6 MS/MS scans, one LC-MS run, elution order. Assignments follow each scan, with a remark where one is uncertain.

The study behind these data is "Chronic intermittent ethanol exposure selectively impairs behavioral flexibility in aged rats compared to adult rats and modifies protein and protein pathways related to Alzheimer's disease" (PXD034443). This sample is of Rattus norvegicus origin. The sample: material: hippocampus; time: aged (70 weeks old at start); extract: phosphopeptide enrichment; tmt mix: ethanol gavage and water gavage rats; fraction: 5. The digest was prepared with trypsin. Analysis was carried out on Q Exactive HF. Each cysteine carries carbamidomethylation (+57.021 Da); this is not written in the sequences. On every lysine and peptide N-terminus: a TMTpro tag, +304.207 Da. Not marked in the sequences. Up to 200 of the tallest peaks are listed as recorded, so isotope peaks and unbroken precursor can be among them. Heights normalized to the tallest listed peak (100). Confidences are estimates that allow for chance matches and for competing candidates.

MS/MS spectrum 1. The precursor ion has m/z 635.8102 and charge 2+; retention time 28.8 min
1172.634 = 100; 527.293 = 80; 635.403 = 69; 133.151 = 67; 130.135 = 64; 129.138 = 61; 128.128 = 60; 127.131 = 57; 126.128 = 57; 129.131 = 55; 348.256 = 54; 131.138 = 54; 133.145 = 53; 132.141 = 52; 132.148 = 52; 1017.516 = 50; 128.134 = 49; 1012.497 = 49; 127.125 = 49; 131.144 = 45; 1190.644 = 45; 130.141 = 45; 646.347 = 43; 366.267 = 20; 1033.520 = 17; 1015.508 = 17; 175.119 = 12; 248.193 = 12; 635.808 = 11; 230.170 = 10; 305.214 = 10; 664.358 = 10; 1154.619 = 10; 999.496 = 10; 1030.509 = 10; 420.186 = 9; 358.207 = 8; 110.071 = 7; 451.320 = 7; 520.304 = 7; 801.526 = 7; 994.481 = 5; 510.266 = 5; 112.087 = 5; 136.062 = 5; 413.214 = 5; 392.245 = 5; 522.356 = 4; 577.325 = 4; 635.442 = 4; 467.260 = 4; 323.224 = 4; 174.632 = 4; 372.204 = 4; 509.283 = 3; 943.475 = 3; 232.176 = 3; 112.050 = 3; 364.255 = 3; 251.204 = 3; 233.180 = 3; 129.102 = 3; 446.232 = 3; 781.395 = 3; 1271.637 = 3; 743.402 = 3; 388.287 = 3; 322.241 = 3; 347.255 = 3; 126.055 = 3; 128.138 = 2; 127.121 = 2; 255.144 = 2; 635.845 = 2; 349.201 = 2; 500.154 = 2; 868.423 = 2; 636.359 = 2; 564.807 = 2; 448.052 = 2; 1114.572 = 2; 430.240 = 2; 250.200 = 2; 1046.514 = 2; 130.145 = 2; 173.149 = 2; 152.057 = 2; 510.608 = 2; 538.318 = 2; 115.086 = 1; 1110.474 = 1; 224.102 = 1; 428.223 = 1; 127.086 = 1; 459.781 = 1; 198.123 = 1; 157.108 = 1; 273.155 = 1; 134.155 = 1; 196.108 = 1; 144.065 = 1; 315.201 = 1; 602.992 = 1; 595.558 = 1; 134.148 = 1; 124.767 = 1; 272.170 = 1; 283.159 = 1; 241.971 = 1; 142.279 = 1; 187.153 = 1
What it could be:
1. SGAGS[+79.9663]PPGTR, 99%
Modified residues: phosphorylation on S5 | Monoisotopic mass: 1269.6039 Da | Bonds covered: 6 of 9 | Measured neutral mass: 1269.606 Da
Fragment ions: imm(R-NH3) at 112.087; tag reporter at 126.128; tag reporter at 127.121; tag reporter at 127.125; tag reporter at 127.131; tag reporter at 128.128; tag reporter at 128.134; tag reporter at 128.138; tag reporter at 129.131; tag reporter at 129.138; tag reporter at 130.135; tag reporter at 130.141; tag reporter at 130.145; tag reporter at 131.138; tag reporter at 131.144; tag reporter at 132.141; tag reporter at 132.148; tag reporter at 133.145; tag reporter at 133.151; tag reporter at 134.148; tag reporter at 134.155; y1-H2O at 157.108; y1 at 175.119; y5-H2O²⁺ at 255.144; intact tag at 305.214; a1 at 364.255; b1 at 392.245; y4-NH3 at 413.214; y4 at 430.240; y5-H2O at 509.283; y5-NH3 at 510.266; b3 at 520.304; y5 at 527.293; b4 at 577.325; p²⁺ at 635.808; b5-H3PO4 at 646.347; b6-H3PO4 at 743.402; y9-H3PO4 at 781.395

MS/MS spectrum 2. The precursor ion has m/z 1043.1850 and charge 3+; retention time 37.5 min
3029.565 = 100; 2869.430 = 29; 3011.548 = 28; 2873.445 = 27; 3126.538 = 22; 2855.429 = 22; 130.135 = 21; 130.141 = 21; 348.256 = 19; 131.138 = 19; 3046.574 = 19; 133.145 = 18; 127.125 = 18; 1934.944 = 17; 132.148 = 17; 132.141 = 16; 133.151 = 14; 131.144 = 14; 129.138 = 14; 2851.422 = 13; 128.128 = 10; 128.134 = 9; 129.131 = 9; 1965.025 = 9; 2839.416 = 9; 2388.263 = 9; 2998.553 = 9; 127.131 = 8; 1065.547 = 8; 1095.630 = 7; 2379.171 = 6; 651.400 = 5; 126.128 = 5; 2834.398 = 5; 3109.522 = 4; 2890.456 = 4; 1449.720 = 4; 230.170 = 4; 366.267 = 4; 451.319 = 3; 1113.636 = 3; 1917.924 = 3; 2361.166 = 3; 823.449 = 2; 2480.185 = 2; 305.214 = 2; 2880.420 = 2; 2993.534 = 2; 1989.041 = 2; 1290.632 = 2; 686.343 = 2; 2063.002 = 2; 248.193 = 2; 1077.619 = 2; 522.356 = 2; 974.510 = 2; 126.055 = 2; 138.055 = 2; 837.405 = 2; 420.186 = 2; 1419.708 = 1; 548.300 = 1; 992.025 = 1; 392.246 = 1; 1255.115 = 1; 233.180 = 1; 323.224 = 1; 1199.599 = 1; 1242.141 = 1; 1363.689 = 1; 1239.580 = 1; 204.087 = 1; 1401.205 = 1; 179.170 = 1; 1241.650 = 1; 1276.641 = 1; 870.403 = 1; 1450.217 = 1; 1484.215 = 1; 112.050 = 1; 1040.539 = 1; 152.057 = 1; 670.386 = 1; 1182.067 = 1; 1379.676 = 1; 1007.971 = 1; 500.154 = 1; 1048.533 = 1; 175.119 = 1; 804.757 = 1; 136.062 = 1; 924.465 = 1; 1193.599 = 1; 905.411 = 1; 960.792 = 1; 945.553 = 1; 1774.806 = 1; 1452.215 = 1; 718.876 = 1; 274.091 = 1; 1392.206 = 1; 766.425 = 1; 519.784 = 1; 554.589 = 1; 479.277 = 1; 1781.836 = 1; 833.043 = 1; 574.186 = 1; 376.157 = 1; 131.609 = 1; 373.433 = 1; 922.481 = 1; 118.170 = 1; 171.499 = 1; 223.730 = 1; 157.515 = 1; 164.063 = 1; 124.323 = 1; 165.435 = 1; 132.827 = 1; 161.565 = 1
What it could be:
1. SSS[+79.9663]KDSRPSQAAGDNQGDEAK, 40%
2. SS[+79.9663]SKDSRPSQAAGDNQGDEAK, 30%
3. SSSKDSRPS[+79.9663]QAAGDNQGDEAK, 10%
4. SSSKDS[+79.9663]RPSQAAGDNQGDEAK, 10%
Too few site-determining ions to place the modification firmly.
Measured neutral mass: 3126.533 Da
Fragment ions (first sequence): tag reporter at 126.128; tag reporter at 127.125; tag reporter at 127.131; tag reporter at 128.128; tag reporter at 128.134; tag reporter at 129.131; tag reporter at 129.138; tag reporter at 130.135; tag reporter at 130.141; tag reporter at 131.138; tag reporter at 131.144; tag reporter at 132.141; tag reporter at 132.148; tag reporter at 133.145; tag reporter at 133.151; intact tag at 305.214; b1 at 392.246; y1 at 451.319; b2 at 479.277; y2 at 522.356; b3-H3PO4 at 548.300; y3 at 651.400; b7²⁺ at 718.876; y4 at 766.425; y5 at 823.449; y14-H2O²⁺ at 837.405; y15²⁺ at 924.465; y7 at 1065.547; b5-H3PO4 at 1095.630; b5 at 1193.599; y18²⁺ at 1241.650; y18²⁺ M+1 at 1242.141; y10-H2O at 1290.632; y11 at 1379.676; b7-NH3 at 1419.708; y16-NH3 at 1917.924; y16 at 1934.944; b14-H3PO4 at 1965.025; b14 at 2063.002; b18-H3PO4 at 2379.171

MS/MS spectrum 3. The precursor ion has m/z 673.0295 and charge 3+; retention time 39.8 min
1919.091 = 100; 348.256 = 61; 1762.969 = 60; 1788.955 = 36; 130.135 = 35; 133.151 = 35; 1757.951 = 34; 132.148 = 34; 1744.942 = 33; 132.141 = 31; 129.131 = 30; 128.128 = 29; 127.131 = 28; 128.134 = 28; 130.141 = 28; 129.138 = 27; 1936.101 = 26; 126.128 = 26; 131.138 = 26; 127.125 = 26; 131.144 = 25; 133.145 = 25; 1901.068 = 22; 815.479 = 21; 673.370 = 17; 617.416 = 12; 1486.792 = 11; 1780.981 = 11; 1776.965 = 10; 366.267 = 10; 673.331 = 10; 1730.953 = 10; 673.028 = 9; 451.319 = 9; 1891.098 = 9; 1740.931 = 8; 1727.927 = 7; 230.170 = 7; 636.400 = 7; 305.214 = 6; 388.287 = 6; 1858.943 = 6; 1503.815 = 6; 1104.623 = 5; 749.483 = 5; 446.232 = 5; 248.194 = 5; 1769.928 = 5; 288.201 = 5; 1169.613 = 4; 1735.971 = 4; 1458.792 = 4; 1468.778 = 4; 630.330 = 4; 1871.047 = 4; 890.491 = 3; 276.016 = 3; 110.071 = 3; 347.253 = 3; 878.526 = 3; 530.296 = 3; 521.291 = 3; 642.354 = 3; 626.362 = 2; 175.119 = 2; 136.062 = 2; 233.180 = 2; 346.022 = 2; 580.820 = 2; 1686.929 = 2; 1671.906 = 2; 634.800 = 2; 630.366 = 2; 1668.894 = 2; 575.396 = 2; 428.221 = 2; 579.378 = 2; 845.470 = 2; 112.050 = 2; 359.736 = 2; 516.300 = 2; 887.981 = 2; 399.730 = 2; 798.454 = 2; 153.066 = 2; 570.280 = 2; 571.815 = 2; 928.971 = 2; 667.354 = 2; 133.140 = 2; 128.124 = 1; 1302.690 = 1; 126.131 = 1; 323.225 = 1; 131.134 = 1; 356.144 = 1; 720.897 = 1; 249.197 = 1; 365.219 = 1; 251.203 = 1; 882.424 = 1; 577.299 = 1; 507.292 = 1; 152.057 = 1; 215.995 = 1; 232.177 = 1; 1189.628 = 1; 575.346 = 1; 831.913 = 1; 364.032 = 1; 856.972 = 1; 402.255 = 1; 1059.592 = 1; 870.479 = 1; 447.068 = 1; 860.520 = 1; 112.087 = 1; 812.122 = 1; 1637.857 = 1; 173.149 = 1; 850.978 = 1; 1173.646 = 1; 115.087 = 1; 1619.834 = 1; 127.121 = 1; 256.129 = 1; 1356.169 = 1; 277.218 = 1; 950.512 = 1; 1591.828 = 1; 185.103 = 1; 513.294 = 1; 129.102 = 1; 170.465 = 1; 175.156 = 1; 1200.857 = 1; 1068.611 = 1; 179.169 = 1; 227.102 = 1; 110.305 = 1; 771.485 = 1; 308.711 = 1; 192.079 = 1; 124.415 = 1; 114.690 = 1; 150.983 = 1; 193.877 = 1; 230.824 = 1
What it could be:
1. RRES[+79.9663]PEELGQK, 90%
Modified residues: phosphorylation on S4 | Monoisotopic mass: 2016.0650 Da | Bonds covered: 7 of 10 | Measured neutral mass: 2016.067 Da
Fragment ions: imm(R-NH3) at 112.087; tag reporter at 126.128; tag reporter at 126.131; tag reporter at 127.121; tag reporter at 127.125; tag reporter at 127.131; tag reporter at 128.124; tag reporter at 128.128; tag reporter at 128.134; tag reporter at 129.131; tag reporter at 129.138; tag reporter at 130.135; tag reporter at 130.141; tag reporter at 131.134; tag reporter at 131.138; tag reporter at 131.144; tag reporter at 132.141; tag reporter at 132.148; tag reporter at 133.140; tag reporter at 133.145; tag reporter at 133.151; intact tag at 305.214; b3-NH3²⁺ at 365.219; y1 at 451.319; b6-H3PO4²⁺ at 521.291; b6²⁺ at 570.280; y2 at 579.378; b2 at 617.416; b7²⁺ at 634.800; y3 at 636.400; b8-H3PO4²⁺ at 642.354; p-NH3³⁺ at 667.354; p³⁺ at 673.028; y4 at 749.483; b4-H3PO4 at 815.479; y5-H2O at 860.520; y5 at 878.526; y7 at 1104.623; y8-H3PO4 at 1173.646; y9-H3PO4 at 1302.690; y10-H3PO4 at 1458.792; b10-H3PO4 at 1468.778

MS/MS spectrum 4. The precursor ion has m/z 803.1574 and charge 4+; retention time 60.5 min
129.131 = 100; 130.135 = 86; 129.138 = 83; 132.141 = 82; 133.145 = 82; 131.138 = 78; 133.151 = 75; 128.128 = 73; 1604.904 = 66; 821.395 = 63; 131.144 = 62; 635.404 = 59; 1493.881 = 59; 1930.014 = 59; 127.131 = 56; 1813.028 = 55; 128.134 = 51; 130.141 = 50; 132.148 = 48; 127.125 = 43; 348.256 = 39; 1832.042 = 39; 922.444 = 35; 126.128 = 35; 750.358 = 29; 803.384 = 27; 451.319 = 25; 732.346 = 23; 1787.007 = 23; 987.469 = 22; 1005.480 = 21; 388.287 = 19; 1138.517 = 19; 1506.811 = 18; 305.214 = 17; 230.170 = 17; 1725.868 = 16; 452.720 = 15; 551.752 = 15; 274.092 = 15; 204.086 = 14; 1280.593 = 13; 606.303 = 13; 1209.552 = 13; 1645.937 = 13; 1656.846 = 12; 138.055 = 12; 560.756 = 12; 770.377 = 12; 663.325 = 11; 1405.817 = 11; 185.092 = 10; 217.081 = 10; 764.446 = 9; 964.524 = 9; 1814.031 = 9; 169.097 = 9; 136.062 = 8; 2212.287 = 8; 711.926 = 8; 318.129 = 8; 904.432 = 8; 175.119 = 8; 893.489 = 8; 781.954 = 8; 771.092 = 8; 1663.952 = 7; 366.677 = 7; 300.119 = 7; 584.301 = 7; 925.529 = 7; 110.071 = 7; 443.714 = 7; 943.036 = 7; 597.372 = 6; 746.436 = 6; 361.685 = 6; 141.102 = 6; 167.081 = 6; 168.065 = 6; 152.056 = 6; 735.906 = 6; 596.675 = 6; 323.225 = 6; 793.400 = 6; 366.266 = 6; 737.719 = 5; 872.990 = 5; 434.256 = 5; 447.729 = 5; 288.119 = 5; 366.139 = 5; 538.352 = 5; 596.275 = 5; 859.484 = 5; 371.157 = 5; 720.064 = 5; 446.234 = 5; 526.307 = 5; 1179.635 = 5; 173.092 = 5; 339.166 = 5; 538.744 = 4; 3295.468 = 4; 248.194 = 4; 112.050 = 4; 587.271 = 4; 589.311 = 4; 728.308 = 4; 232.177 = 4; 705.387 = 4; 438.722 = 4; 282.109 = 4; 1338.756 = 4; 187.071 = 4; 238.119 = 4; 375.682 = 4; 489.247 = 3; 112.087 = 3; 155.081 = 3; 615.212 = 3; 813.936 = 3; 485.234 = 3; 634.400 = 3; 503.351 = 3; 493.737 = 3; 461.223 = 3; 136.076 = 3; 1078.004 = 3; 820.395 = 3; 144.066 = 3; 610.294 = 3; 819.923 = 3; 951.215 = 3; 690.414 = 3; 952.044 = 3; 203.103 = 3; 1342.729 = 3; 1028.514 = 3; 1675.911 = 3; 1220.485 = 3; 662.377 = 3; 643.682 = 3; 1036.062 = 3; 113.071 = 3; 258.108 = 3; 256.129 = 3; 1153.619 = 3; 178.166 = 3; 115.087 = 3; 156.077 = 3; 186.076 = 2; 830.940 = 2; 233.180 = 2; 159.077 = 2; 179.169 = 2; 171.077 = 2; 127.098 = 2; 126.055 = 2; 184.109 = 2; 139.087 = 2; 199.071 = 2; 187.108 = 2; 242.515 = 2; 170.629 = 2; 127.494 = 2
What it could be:
1. EGDGSATTDAAPATS[+79.9663]PKAEEPSK, 98%
Modified residues: phosphorylation on S15 | Monoisotopic mass: 3208.5958 Da | Bonds covered: 17 of 22 | Measured neutral mass: 3208.600 Da
Fragment ions: tag reporter at 126.128; tag reporter at 127.125; tag reporter at 127.131; tag reporter at 128.128; tag reporter at 128.134; tag reporter at 129.131; tag reporter at 129.138; tag reporter at 130.135; tag reporter at 130.141; tag reporter at 131.138; tag reporter at 131.144; tag reporter at 132.141; tag reporter at 132.148; tag reporter at 133.145; tag reporter at 133.151; int(AP-CO) at 141.102; int(AT-H2O) at 155.081; int(SA) at 159.077; int(PS-H2O) at 167.081; int(AP) at 169.097; int(AT) at 173.092; int(PS) at 185.092; int(DA) at 187.071; int(TD-H2O) at 199.071; int(TT) at 203.103; int(TD) at 217.081; int(DAA) at 258.108; int(TDA) at 288.119; int(TTD-H2O) at 300.119; intact tag at 305.214; int(TTD) at 318.129; b1 at 434.256; y1 at 451.319; y2 at 538.352; b3 at 606.303; y3 at 635.404; b4 at 663.325; b5-H2O at 732.346; y4-H2O at 746.436; b5 at 750.358; y4 at 764.446; y9-H3PO4²⁺ at 781.954; a6 at 793.400; b6 at 821.395; y9²⁺ at 830.940; int(PKAEE) at 859.484; y5 at 893.489; b7-H2O at 904.432; b7 at 922.444; y13-H3PO4²⁺ at 952.044; y6 at 964.524; b8-H2O at 1005.480; b9 at 1138.517; b10 at 1209.552; b11 at 1280.593; y8 at 1493.881; y10-H3PO4 at 1663.952; y12-H3PO4 at 1832.042; y12 at 1930.014

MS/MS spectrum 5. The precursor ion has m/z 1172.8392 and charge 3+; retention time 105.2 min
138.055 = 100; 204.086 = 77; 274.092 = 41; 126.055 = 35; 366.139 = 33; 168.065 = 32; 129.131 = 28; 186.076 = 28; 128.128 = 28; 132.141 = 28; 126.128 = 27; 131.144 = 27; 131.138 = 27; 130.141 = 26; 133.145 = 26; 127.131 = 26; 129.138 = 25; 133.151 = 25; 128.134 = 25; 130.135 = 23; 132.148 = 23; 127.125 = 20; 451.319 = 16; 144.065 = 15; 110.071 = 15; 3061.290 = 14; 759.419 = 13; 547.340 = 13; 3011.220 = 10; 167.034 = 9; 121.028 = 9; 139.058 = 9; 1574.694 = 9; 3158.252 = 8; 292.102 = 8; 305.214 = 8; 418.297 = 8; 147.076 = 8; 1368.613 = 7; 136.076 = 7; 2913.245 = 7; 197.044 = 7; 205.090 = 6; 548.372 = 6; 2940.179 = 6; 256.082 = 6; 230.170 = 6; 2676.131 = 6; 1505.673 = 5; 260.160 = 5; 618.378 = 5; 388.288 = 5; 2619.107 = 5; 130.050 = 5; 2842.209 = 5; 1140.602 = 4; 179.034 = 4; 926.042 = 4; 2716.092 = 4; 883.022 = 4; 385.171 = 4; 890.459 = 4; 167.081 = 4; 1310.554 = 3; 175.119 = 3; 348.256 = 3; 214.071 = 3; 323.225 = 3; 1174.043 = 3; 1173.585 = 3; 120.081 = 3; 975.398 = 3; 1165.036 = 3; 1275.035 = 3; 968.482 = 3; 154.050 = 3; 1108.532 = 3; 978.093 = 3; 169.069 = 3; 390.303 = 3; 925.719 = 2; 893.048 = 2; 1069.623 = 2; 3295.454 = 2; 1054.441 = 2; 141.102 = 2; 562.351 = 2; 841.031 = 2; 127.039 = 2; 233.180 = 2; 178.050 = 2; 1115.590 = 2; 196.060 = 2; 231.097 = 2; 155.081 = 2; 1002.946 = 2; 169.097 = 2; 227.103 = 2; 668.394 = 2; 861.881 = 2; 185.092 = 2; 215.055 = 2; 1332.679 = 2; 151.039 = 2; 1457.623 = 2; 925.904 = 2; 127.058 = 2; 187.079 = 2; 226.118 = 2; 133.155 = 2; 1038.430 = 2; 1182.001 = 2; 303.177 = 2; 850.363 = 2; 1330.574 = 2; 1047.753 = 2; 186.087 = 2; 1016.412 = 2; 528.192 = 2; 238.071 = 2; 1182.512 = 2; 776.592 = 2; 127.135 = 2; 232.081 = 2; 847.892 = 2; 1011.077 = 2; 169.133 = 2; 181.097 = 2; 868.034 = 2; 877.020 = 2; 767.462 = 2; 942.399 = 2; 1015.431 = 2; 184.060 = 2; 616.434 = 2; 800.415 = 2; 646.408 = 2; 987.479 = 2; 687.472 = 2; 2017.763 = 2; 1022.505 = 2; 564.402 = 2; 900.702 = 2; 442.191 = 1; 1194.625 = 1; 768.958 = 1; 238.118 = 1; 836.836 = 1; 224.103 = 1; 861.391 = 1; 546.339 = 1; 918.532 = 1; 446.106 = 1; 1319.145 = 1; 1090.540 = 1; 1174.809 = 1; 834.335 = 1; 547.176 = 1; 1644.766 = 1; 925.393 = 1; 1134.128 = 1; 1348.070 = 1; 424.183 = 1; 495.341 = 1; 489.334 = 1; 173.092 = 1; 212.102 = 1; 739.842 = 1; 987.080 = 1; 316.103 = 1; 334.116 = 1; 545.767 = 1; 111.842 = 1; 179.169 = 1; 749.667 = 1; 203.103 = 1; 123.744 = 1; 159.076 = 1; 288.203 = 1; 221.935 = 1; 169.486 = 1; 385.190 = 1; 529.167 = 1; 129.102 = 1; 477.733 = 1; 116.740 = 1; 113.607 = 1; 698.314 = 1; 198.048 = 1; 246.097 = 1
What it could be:
1. IEPDMMSMEHS[+79.9663]FETASHDGEAGPSAEVLQ, 90%
2. IEPDMMSMEHSFETAS[+79.9663]HDGEAGPSAEVLQ, 5%
Too few site-determining ions to place the modification firmly.
Modified residues: phosphorylation on S11 | Monoisotopic mass: 3515.4893 Da | Bonds covered: 12 of 28 | Measured neutral mass: 3515.496 Da
Fragment ions (first sequence): imm(H) at 110.071; imm(F) at 120.081; tag reporter at 126.128; tag reporter at 127.125; tag reporter at 127.131; tag reporter at 127.135; tag reporter at 128.128; tag reporter at 128.134; tag reporter at 129.131; tag reporter at 129.138; tag reporter at 130.135; tag reporter at 130.141; tag reporter at 131.138; tag reporter at 131.144; tag reporter at 132.141; tag reporter at 132.148; tag reporter at 133.145; tag reporter at 133.151; tag reporter at 133.155; y1 at 147.076; y2 at 260.160; intact tag at 305.214; a1 at 390.303; b1 at 418.297; b2 at 547.340; b4 at 759.419; y8 at 800.415; b11²⁺ at 836.836; b12-H3PO4²⁺ at 861.391; b5 at 890.459; b13-H3PO4²⁺ at 925.904; b14-H2O²⁺ at 1016.412; b7 at 1108.532; b9 at 1368.613; b10 at 1505.673; b11-H3PO4 at 1574.694; b21-H3PO4 at 2619.107; b22-H3PO4 at 2676.131; b24-H2O at 2940.179; b25-H2O at 3011.220; b26 at 3158.252

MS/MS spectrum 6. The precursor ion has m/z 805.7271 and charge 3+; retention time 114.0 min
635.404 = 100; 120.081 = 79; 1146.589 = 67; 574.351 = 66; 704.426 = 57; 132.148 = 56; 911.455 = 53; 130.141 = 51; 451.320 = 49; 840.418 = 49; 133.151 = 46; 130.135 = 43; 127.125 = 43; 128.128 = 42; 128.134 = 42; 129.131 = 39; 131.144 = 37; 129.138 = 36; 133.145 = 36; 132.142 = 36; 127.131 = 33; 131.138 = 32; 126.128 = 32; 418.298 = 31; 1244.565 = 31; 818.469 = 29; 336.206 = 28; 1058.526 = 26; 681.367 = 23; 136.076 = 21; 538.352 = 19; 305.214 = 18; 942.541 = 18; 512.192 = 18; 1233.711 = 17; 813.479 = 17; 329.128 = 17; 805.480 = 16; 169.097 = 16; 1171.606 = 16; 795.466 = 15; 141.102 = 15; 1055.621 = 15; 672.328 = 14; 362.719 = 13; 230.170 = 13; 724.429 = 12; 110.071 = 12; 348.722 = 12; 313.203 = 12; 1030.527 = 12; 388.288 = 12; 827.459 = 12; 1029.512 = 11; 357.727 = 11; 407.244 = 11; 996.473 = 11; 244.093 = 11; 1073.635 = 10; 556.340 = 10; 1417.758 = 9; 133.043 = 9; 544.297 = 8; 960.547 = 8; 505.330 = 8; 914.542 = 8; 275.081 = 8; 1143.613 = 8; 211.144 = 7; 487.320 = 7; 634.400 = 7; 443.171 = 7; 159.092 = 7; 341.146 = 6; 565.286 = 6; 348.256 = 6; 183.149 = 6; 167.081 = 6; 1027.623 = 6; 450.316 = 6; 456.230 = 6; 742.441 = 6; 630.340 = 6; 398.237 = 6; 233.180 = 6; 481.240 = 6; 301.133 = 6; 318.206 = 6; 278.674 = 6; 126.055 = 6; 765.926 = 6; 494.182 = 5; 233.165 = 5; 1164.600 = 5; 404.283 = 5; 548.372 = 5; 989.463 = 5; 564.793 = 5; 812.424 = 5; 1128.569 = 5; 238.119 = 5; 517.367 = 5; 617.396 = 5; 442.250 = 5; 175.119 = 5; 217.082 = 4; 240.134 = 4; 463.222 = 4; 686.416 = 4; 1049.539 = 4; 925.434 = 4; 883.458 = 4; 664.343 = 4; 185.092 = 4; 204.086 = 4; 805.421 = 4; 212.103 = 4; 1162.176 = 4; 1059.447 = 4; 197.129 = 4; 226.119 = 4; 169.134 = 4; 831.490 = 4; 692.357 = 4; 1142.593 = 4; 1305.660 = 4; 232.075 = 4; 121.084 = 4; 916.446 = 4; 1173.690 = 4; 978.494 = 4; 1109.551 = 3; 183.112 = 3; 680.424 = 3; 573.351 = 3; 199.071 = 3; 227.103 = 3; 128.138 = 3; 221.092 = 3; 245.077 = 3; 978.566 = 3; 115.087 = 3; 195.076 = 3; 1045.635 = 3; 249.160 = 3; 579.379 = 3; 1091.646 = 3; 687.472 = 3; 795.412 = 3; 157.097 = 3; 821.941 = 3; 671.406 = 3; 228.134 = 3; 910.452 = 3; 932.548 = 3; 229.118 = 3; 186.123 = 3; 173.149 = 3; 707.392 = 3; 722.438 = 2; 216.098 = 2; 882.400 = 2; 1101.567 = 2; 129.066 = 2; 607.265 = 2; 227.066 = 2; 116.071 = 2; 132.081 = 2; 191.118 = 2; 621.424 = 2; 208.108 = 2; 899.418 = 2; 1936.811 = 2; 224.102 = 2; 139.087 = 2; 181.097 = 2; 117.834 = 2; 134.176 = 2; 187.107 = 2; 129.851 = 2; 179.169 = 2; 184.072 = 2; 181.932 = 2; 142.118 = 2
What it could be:
1. LSS[+79.9663]PAAFLPACNS[+79.9663]PSK, 95%
Modified residues: phosphorylation on S3 and phosphorylation on S13 | Monoisotopic mass: 2414.1603 Da | Bonds covered: 11 of 15 | Measured neutral mass: 2414.159 Da
Fragment ions: imm(F) at 120.081; imm(F) M+1 at 121.084; tag reporter at 126.128; tag reporter at 127.125; tag reporter at 127.131; tag reporter at 128.128; tag reporter at 128.134; tag reporter at 128.138; tag reporter at 129.131; tag reporter at 129.138; tag reporter at 130.135; tag reporter at 130.141; tag reporter at 131.138; tag reporter at 131.144; tag reporter at 132.142; tag reporter at 132.148; imm(C(cam)) at 133.043; tag reporter at 133.145; tag reporter at 133.151; int(PA-CO) at 141.102; int(PS-CO) at 157.097; int(PS-H2O) at 167.081; int(PA) at 169.097; int(LP-CO) at 183.149; int(PS) at 185.092; int(LP) at 211.144; int(AC) at 232.075; int(PAA) at 240.134; int(CN) at 275.081; intact tag at 305.214; y3²⁺ at 318.206; int(PAC) at 329.128; b1 at 418.298; int(PACN) at 443.171; y1 at 451.320; b2-H2O at 487.320; b2 at 505.330; y2 at 538.352; b3-H3PO4 at 574.351; y3-H2O at 617.396; y9-H3PO4²⁺ at 630.340; y3 at 635.404; b4-H3PO4 at 671.406; b3 at 672.328; y4-H3PO4 at 704.426; b5-H3PO4 at 742.441; a5 at 812.424; b6-H3PO4 at 813.479; y5-H3PO4 at 818.469; b5 at 840.418; a6 at 883.458; y5-NH3 at 899.418; b6 at 911.455; y5 at 916.446; b7-H3PO4 at 960.547; y6-H3PO4 at 978.494; a7 at 1030.527; y7-H3PO4 at 1049.539; b7 at 1058.526; y6-NH3 at 1059.447; b8-H3PO4 at 1073.635; a8 at 1143.613; y8-H3PO4 at 1146.589; b8 at 1171.606; y8 at 1244.565